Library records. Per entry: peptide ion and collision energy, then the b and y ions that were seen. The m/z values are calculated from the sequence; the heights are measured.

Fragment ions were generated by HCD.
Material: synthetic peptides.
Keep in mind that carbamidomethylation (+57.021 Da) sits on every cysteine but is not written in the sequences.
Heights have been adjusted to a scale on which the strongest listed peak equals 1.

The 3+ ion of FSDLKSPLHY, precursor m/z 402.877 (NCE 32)
	(182.0812 0.190) y(1)
	(235.1077 0.050) b(2)
	(265.1421 0.080) y(4)++
	(319.1401 1.000) y(2)
	(350.1347 0.190) b(3)
	(372.7056 0.050) y(6)++
	(429.2476 0.080) y(7)++
	(432.2242 0.140) y(3)
	(486.7611 0.050) y(8)++
	(513.2744 0.050) b(9)++
	(529.2769 0.380) y(4)
	(530.2771 0.180) y(9)++
	(616.3090 0.590) y(5)
	(744.4039 0.190) y(6)
	(857.4880 0.060) y(7)

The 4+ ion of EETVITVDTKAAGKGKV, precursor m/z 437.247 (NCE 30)
	(118.0863 0.080) y(1)
	(246.1812 0.040) y(2)
	(259.0925 0.070) b(2)
	(287.1835 0.100) y(9)+++
	(303.2027 0.090) y(3)
	(315.7003 0.030) y(7)++
	(325.5258 0.020) y(10)+++
	(358.5486 0.080) y(11)+++
	(360.1401 0.070) b(3)
	(379.7478 0.110) y(8)++
	(392.2312 0.130) y(12)+++
	(429.9259 0.130) y(13)+++
	(430.2716 0.380) y(9)++
	(459.2086 0.080) b(4)
	(487.7851 0.710) y(10)++
	(537.3193 0.540) y(11)++
	(559.3562 0.130) y(6)
	(572.2926 0.020) b(5)
	(587.8431 1.000) y(12)++
	(630.3933 0.270) y(7)
	(644.3852 0.410) y(13)++
	(693.9194 0.020) y(14)++
	(758.4883 0.060) y(8)
	(859.5359 0.050) y(9)
	(974.5629 0.100) y(10)
	(1073.6313 0.020) y(11)

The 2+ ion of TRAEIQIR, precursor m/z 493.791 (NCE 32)
	(175.1190 0.640) y(1)
	(258.1561 0.150) b(2)
	(288.2030 0.070) y(2)
	(329.1932 0.060) b(3)
	(350.1928 0.100) b(6)++
	(416.2616 0.080) y(3)
	(443.2669 0.180) y(7)++
	(458.2358 0.310) b(4)
	(529.3456 0.320) y(4)
	(571.3198 0.280) b(5)
	(658.3882 0.220) y(5)
	(699.3784 0.600) b(6)
	(729.4254 1.000) y(6)
	(812.4625 0.290) b(7)

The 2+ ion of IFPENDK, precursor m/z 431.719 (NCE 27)
	(147.1128 0.020) y(1)
	(261.1598 0.130) b(2)
	(301.6426 0.280) y(5)++
	(375.1768 0.040) y(6)++
	(376.1827 0.080) y(3)
	(505.2253 0.040) y(4)
	(602.2780 1.000) y(5)
	(749.3464 0.070) y(6)

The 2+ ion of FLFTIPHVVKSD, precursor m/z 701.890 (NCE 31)
	(221.0768 0.060) y(2)
	(261.1598 0.650) b(2)
	(349.1718 0.190) y(3)
	(391.2138 0.110) y(7)++
	(408.2282 0.100) b(3)
	(448.2402 0.110) y(4)
	(509.2758 0.160) b(4)
	(547.3086 0.090) y(5)
	(571.8138 0.130) y(10)++
	(628.3559 0.040) y(11)++
	(684.3675 0.090) y(6)
	(781.4203 1.000) y(7)
	(894.5043 0.120) y(8)
	(995.5520 0.180) y(9)
	(1054.6084 0.060) b(9)
	(1142.6205 0.350) y(10)

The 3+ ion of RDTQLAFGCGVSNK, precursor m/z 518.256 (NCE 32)
	(147.1128 0.070) y(1)
	(251.1244 0.090) b(4)++
	(261.1557 0.080) y(2)
	(272.1353 0.020) b(2)
	(307.6665 0.110) b(5)++
	(332.6578 0.060) y(6)++
	(343.1850 0.070) b(6)++
	(348.1878 0.250) y(3)
	(361.1685 0.020) y(7)++
	(373.1830 0.040) b(3)
	(434.7027 0.090) y(8)++
	(447.2562 0.060) y(4)
	(501.2416 1.000) b(4)
	(504.2776 0.290) y(5)
	(614.3256 0.770) b(5)
	(646.8062 0.020) b(12)++
	(664.3083 0.210) y(6)
	(685.3628 0.810) b(6)
	(721.3298 0.650) y(7)
	(832.4312 0.070) b(7)
	(868.3982 0.540) y(8)
	(889.4526 0.060) b(8)
	(939.4353 0.140) y(9)
	(1052.5193 0.010) y(10)
	(1106.5048 0.020) b(10)

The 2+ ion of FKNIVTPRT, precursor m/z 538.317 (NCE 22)
	(120.0655 0.030) y(1)
	(276.1707 0.500) b(2)
	(373.2194 0.080) y(3)
	(390.2136 0.110) b(3)
	(464.7823 0.150) y(8)++
	(474.2671 0.260) y(4)
	(503.2976 0.220) b(4)
	(573.3355 0.540) y(5)
	(602.3661 0.150) b(5)
	(686.4196 0.220) y(6)
	(703.4138 0.050) b(6)
	(800.4665 1.000) b(7)

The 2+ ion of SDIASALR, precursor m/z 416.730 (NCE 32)
	(175.1190 0.550) y(1)
	(203.0663 0.080) b(2)
	(288.2030 0.060) y(2)
	(316.1503 0.070) b(3)
	(359.2401 0.130) y(3)
	(446.2722 0.420) y(4)
	(517.3093 1.000) y(5)

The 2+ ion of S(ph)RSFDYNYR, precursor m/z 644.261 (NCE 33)
	(175.1190 0.260) y(1)
	(338.1823 0.060) y(2)
	(452.2252 0.060) y(3)
	(560.7621 0.600) y(8)++
	(615.2885 1.000) y(4)
	(673.2341 0.020) b(5)
	(730.3155 0.160) y(5)
	(877.3839 0.200) y(6)
	(964.4159 0.400) y(7)

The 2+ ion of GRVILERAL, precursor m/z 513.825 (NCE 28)
	(132.1019 0.552) y(1)
	(203.1390 0.517) y(2)
	(214.1299 0.345) b(2)
	(313.1983 0.069) b(3)
	(359.2401 0.345) y(3)
	(412.7587 1.000) b(7)++
	(426.2823 0.103) b(4)
	(448.2773 0.207) b(8)++
	(488.2827 0.172) y(4)
	(539.3664 0.241) b(5)
	(601.3668 0.517) y(5)
	(668.4090 0.448) b(6)
	(714.4509 0.621) y(6)
	(813.5193 0.828) y(7)

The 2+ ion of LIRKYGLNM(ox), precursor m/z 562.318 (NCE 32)
	(166.0532 1.000) y(1)
	(227.1754 0.090) b(2)
	(280.0962 0.560) y(2)
	(366.2318 0.030) b(6)++
	(383.2765 0.140) b(3)
	(393.1802 0.040) y(3)
	(422.7738 0.270) b(7)++
	(449.2342 0.020) y(7)++
	(450.2017 0.050) y(4)
	(479.7953 0.310) b(8)++
	(505.7762 0.060) y(8)++
	(511.3715 0.220) b(4)
	(613.2650 0.040) y(5)
	(674.4348 0.220) b(5)
	(731.4563 0.350) b(6)
	(741.3600 0.020) y(6)
	(844.5403 0.780) b(7)
	(897.4611 0.100) y(7)
	(958.5833 0.490) b(8)